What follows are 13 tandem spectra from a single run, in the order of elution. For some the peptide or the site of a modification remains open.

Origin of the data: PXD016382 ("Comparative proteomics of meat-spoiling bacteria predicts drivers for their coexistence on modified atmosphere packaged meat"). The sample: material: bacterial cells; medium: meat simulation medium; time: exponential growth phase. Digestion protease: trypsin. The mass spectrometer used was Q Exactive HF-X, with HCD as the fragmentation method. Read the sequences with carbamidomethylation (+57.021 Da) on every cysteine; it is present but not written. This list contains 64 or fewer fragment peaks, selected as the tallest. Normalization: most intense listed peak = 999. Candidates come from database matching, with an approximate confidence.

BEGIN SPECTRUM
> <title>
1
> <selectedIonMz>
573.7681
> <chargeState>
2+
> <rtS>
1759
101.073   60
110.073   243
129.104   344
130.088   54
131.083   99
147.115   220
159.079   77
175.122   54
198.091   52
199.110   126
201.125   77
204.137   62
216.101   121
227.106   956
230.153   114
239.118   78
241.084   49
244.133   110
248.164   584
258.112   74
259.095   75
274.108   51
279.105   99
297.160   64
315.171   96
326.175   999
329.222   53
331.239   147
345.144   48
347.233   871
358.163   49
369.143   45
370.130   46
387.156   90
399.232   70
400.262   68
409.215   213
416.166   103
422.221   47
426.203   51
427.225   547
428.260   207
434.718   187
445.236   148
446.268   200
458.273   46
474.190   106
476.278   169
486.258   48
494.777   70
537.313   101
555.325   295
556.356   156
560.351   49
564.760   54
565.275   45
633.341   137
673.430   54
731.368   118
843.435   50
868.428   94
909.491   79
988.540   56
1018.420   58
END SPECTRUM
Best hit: KGTSDEIHME, uncertain, 60% / none of these, uncertain, 40%
Fragment ions:
ion	m/z
imm(H)	110.073
y2	279.105
y3	416.166
b8-NH3 2+	426.203
b8 2+	434.718
precursor-H2O 2+	564.760
b7	731.368
b8	868.428
y9	1018.420

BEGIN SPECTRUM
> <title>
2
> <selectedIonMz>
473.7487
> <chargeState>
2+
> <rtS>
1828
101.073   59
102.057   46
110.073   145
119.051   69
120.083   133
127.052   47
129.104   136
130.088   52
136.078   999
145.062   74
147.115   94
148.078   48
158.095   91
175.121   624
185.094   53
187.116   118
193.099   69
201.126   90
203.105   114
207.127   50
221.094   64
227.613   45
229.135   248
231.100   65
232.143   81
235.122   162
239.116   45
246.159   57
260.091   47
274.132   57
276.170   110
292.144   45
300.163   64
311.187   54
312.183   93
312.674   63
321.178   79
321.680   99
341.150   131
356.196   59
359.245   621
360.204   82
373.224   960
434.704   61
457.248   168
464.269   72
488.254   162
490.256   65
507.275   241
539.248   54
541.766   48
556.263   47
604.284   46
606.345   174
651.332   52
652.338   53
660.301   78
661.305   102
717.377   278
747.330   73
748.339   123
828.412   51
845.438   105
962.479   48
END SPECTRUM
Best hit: TE(-h2o)QVFQGR, favoured, 70% / T(-h2o)EQVFQGR, outside chance, 15%
Fragment ions (top candidate):
ion	m/z
imm(Q)	101.073
imm(F)	120.083
y1-NH3	158.095
y1	175.121
a2	185.094
y2	232.143
b3	341.150
y3	360.204
y4	507.275
y5	606.345
y6-NH3	717.377
y7-NH3	828.412
y7	845.438

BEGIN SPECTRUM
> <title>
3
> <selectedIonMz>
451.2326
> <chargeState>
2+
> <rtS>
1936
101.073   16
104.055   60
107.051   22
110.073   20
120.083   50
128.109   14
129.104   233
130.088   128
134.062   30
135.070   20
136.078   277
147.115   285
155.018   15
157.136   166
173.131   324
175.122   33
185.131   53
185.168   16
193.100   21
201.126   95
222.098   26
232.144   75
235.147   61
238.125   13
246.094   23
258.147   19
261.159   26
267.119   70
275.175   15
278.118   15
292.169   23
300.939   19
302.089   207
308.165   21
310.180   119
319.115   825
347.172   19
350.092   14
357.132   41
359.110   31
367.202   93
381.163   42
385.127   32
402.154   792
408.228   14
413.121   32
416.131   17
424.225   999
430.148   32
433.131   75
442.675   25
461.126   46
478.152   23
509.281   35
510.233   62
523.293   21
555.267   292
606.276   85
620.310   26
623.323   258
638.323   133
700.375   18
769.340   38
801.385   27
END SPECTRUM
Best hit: VYDTFQK via the M+1 peak, probable, 90%
Fragment ions:
ion	m/z
imm(Q)	101.073
imm(F)	120.083
y1-H2O	129.104
y1-NH3	130.088
imm(Y)	136.078
y1	147.115
a2	235.147
y2-NH3	258.147
y2	275.175
y4	523.293
y5-H2O	620.310
y5	638.323
y6	801.385

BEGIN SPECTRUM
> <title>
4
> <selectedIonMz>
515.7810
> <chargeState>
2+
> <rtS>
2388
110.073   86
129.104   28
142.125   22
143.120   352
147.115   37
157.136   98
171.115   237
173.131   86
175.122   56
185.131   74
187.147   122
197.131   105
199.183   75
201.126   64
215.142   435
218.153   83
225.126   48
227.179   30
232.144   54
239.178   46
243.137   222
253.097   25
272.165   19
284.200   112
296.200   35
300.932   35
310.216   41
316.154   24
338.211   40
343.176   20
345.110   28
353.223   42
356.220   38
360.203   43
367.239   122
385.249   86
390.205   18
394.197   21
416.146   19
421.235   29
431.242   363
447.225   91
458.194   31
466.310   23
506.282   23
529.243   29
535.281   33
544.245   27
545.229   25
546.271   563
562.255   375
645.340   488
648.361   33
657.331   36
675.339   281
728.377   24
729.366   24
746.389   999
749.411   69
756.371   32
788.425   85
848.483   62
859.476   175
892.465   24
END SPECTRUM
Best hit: ELILN(deam)GGDAK, secure, 99%
Fragment ions:
ion	m/z
y1-H2O	129.104
y1	147.115
y2-NH3	201.126
a2	215.142
y2	218.153
b2-H2O	225.126
b2	243.137
y3-NH3	316.154
b3-H2O	338.211
int(N(deam)GGD)	345.110
b3	356.220
y4	390.205
y5	447.225
y6-H2O	544.245
y6-NH3	545.229
y6	562.255
y7-H2O	657.331
y7	675.339
y8	788.425

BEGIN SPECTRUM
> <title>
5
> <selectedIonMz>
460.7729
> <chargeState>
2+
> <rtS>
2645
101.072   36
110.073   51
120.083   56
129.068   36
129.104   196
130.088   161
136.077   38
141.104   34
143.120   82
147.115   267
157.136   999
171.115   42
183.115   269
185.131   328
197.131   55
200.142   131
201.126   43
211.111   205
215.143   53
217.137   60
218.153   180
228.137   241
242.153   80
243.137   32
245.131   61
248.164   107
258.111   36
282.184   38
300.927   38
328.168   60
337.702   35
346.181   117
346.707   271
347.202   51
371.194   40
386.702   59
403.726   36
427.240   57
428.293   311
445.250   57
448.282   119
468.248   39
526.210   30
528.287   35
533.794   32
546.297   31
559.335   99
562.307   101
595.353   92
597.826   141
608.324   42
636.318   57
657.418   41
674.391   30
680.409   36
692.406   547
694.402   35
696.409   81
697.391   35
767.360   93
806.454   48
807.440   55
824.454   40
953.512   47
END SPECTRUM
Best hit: LNPFTVTK via the M+1 peak, secure, 99%
Fragment ions:
ion	m/z
imm(F)	120.083
y1-H2O	129.104
y1-NH3	130.088
y1	147.115
a2	200.142
b2-NH3	211.111
b2	228.137
y2	248.164
int(PFT-H2O)	328.168
y6-H2O 2+	337.702
int(PFT)	346.181
y6 2+	346.707
y7 2+	403.726
int(PFTV)	445.250
y4	448.282
int(PFTVT)	546.297
y5	595.353
y6-H2O	674.391
y6	692.406
y7	806.454

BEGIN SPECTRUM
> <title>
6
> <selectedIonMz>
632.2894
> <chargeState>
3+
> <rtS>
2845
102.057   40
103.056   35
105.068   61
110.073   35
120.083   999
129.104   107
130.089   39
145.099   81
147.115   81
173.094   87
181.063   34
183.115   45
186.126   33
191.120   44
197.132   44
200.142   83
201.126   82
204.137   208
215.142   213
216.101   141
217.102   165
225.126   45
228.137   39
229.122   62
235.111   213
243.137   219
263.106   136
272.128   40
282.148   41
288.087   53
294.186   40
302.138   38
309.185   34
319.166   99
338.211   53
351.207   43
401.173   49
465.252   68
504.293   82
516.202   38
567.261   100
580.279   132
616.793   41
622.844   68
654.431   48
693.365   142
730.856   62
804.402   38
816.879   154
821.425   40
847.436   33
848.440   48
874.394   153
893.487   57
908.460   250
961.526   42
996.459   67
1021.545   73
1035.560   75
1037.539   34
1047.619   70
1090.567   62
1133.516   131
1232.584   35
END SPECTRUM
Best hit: FDGDVEVHDGYFN(-nh3)VNGK, outside chance, 35% / FDGDVEVHDGYFNVN(-nh3)GK, outside chance, 35% / none of these, outside chance, 30%
Fragment ions (top candidate):
ion	m/z
imm(E)	102.057
imm(H)	110.073
imm(F)	120.083
y1-H2O	129.104
y1-NH3	130.089
y1	147.115
y2-H2O	186.126
int(VE-CO)	201.126
y2	204.137
int(VE)	229.122
a2	235.111
b2	263.106
int(GDV)	272.128
int(DGD)	288.087
int(GDVE)	401.173
int(VEVH)	465.252
y10 2+	567.261
y11 2+	616.793
y13 2+	730.856
y15 2+	816.879
y16 2+	874.394
y9	996.459
y10	1133.516
y11	1232.584

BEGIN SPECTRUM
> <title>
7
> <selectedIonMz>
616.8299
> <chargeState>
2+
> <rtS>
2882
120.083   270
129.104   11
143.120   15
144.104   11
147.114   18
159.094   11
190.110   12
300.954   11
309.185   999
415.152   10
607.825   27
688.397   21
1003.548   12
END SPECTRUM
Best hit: QTSDIAN(deam)ELIK, uncertain, 55% / none of these, uncertain, 45%
Fragment ions:
ion	m/z
y1-H2O	129.104
y1	147.114
y5 2+	309.185
b4-NH3	415.152
precursor-H2O 2+	607.825
y6	688.397
y9	1003.548

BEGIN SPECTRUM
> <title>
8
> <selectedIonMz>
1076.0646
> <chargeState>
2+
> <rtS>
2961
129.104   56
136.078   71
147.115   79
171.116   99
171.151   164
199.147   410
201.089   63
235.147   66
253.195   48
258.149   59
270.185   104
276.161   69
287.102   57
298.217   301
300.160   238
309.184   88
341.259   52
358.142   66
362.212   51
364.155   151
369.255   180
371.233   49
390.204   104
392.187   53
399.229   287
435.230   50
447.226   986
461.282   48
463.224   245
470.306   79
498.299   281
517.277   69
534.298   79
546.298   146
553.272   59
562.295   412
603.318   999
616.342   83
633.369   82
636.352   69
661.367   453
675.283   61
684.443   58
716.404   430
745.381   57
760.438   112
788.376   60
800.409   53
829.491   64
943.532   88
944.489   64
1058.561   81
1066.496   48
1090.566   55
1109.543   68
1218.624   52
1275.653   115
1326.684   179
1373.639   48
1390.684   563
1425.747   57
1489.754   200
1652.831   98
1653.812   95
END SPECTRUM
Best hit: VVVAEYVN(deam)GQM(ox)NIIGVGNEK via the M+1 peak, probable, 90%
Fragment ions:
ion	m/z
y1-H2O	129.104
imm(Y)	136.078
y1	147.115
int(VA)	171.116
a2	171.151
b2	199.147
int(AE)	201.089
y2-H2O	258.149
int(VVA)	270.185
y2	276.161
b3	298.217
int(VAE)	300.160
a4	341.259
int(AEY)	364.155
b4	369.255
y3	390.204
int(EYV)	392.187
int(VVAE)	399.229
y4	447.226
int(VAEY)	463.224
a5	470.306
b5	498.299
y5	546.298
y6	603.318
a6	633.369
b6	661.367
y7	716.404
y14 2+	745.381
b7	760.438
y8	829.491
y9	943.532
y10	1090.566
y11	1218.624
y12	1275.653
y13-CH4SO	1326.684
y13	1390.684
y14-CH4SO	1425.747
y14	1489.754
y15	1652.831

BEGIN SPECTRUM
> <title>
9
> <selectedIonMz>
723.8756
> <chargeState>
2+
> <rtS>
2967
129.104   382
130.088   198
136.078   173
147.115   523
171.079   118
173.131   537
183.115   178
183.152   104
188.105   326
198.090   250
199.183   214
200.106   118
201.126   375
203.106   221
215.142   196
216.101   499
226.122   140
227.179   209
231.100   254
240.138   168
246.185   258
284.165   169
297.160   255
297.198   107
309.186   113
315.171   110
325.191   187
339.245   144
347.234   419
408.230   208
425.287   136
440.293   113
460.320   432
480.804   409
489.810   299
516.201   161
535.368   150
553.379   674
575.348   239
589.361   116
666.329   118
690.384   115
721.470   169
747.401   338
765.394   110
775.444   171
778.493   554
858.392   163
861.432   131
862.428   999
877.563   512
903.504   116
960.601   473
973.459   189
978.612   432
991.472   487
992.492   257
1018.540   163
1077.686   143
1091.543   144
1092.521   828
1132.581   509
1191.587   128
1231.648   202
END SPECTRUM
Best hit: NTVNDQWETLVK, secure, 98%
Fragment ions:
ion	m/z
y1-H2O	129.104
y1-NH3	130.088
y1	147.115
a2	188.105
b2-H2O	198.090
b2	216.101
y2	246.185
b3-H2O	297.160
b3	315.171
y4	460.320
y5	589.361
y6	775.444
b7	858.392
y7	903.504
y8	1018.540
y9	1132.581
y10	1231.648

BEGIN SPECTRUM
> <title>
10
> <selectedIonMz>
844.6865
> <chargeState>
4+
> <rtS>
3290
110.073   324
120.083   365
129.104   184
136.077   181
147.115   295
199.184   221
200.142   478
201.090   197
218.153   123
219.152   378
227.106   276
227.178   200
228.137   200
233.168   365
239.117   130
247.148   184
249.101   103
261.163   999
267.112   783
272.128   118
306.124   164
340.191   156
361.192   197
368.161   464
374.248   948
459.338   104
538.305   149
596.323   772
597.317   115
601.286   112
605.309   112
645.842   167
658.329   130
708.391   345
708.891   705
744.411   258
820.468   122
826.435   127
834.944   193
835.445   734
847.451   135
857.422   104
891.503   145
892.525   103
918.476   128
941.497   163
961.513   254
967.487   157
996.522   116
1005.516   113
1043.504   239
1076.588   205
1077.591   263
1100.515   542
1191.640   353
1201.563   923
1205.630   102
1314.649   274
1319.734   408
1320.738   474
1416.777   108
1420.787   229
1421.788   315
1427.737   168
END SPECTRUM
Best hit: VFNLM(ox)DVGANADTKPENIHQYAILASYYAK via the M+3 peak, uncertain, 50% / none of these, uncertain, 50%
Fragment ions:
ion	m/z
imm(H)	110.073
imm(F)	120.083
y1-H2O	129.104
imm(Y)	136.077
y1	147.115
y2-H2O	200.142
y2	218.153
a2	219.152
b2	247.148
b3	361.192
y17-NH3 2+	996.522
y21 2+	1205.630

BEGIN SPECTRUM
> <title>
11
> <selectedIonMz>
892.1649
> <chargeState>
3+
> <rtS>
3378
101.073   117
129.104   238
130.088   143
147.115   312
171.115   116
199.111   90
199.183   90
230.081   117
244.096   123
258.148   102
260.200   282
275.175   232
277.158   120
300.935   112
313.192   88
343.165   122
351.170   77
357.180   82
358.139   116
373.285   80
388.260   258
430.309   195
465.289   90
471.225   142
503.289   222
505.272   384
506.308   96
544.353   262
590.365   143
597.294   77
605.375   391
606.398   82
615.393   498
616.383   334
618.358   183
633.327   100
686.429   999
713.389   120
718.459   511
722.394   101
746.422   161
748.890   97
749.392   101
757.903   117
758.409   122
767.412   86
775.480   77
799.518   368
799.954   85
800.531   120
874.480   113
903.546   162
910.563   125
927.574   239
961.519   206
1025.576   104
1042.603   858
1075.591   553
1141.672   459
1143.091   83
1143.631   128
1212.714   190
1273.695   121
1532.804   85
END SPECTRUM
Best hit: KYTLVIGQGDPTSTAVDQLAANGIIK via the M+1 peak, secure, 99%
Fragment ions:
ion	m/z
imm(Q)	101.073
y1-H2O	129.104
y1-NH3	130.088
y1	147.115
int(IG)	171.115
int(PT)	199.111
int(DQ)	244.096
y2	260.200
int(QLA)	313.192
int(VDQ)	343.165
int(DQL)	357.180
int(GQGD)	358.139
y3	373.285
y4	430.309
b4	506.308
y5	544.353
b5	605.375
y6	615.393
y7	686.429
b6	718.459
b15-H2O 2+	757.903
b15-H2O 2+ isotope	758.409
b7	775.480
y8	799.518
y16 2+	799.954
b8	903.546
y9	927.574
y10-NH3	1025.576
y10	1042.603
b10	1075.591
y11	1141.672
y12	1212.714
b12	1273.695
b15	1532.804

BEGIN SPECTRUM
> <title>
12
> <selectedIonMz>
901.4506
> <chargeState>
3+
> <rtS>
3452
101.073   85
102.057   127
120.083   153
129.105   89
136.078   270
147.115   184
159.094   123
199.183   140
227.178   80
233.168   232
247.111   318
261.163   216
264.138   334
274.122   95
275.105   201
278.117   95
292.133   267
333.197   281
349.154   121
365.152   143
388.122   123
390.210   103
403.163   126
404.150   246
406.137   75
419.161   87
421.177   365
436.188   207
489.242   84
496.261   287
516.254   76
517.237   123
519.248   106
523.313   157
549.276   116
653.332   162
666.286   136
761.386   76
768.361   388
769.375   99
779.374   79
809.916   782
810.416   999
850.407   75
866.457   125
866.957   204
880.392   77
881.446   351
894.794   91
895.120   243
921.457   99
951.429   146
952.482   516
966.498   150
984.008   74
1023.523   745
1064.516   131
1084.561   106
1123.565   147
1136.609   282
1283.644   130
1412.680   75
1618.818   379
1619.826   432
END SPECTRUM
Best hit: QYEISNYALPGFESQHNLIYWK via the M+2 peak, favoured, 80% / QYEISNYALPGFESQHN(deam)LIYWK via the M+1 peak, outside chance, 5% / none of these, outside chance, 15%
Fragment ions (top candidate):
ion	m/z
a1	101.073
imm(E)	102.057
imm(F)	120.083
y1-H2O	129.105
imm(Y)	136.078
y1	147.115
imm(W)	159.094
a2	264.138
b2-H2O	274.122
b2-NH3	275.105
b2	292.133
y2	333.197
int(NYA)	349.154
int(SNY)	365.152
b3-H2O	403.163
b3-NH3	404.150
b3	421.177
int(SNYA)	436.188
y3	496.261
b4-H2O	516.254
b4-NH3	517.237
y12 2+	761.386
y13 2+	809.916
y13 2+ isotope	810.416
y14 2+	866.457
y14 2+ isotope	866.957
b7-H2O	880.392
precursor-NH3 3+	895.120
b8-H2O	951.429
b9-H2O	1064.516
y8-NH3	1084.561
y13	1618.818
y13 isotope	1619.826

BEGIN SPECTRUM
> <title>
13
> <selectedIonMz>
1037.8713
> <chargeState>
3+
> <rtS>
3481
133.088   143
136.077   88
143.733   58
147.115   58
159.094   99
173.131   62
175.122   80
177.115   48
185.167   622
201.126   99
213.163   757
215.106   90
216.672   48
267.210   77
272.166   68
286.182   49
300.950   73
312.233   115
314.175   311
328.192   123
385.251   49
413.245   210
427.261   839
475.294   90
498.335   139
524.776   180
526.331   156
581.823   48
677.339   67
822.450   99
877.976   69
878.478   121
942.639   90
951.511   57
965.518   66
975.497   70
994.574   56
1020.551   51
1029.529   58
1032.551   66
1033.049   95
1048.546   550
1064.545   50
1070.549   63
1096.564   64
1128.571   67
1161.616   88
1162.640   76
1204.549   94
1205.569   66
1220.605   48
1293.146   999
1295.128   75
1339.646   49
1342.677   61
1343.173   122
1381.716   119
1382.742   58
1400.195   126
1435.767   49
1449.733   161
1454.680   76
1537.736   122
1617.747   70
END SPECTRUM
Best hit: VIVDVPTMQTNRPYDYGIPEAFESQLK via the M+1 peak, probable, 90%
Fragment ions:
ion	m/z
imm(Y)	136.077
y1	147.115
a2	185.167
b2	213.163
int(VD)	215.106
b3	312.233
int(VDV)	314.175
int(IVD)	328.192
b4	427.261
y4	475.294
a5	498.335
y9 2+	524.776
b5	526.331
y7	822.450
b9-H2O	965.518
b17 2+	975.497
y9	1048.546
y18 2+	1064.545
y19 2+	1128.571
y22 2+	1293.146
y23 2+	1342.677
y23 2+ isotope	1343.173
y12	1381.716
y24 2+	1400.195
y25 2+	1449.733